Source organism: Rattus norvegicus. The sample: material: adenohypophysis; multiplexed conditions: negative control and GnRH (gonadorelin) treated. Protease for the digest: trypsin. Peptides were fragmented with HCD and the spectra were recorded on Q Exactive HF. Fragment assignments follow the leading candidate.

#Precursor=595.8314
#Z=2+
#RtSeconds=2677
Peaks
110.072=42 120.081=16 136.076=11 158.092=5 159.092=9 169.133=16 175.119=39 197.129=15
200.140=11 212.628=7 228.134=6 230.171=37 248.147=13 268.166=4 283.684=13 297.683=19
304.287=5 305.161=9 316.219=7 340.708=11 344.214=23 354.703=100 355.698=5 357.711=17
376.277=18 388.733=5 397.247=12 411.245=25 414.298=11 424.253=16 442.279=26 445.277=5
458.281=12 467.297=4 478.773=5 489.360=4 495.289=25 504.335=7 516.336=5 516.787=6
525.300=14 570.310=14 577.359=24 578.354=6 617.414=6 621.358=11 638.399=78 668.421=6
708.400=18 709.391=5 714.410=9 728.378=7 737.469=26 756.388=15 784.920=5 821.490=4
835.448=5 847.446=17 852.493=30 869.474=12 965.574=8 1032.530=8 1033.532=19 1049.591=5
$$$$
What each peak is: 175.12 -> y1 +R, 847.45 -> y6, 344.21 -> b1 +[+229.1629]-N, 570.31 -> b3 +PE, 756.39 -> b4 +W, 869.47 -> b5 +L, 158.09 -> y1-NH3, 305.16 -> y2-NH3, 316.22 -> a1, 120.08 -> imm. F, 159.09 -> imm. W, 230.17 -> whole tag
Assignment: [+229.1629]-NPEWLFR - 0.98
Mods: a TMT 6/10/11-plex tag on the N-terminus
Chemical formula: C54[13C]4H84N13[15N]O13
Precursor error: +3.0 ppm
Intensity explained: 21%
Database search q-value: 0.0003
Species: Rattus norvegicus
Residues the ladder does not order: P2-E3
Probable co-eluting peptide: [+229.1629]-GHAVNLLDVPVPVAR (3+, m/z 596.02): 424.25 -> b2, 442.28 -> y4, 495.29 -> b3, 638.40 -> y6, 708.40 -> b5, 737.47 -> y7, 821.49 -> b6, 852.49 -> y8, 965.57 -> y9, 1049.59 -> b8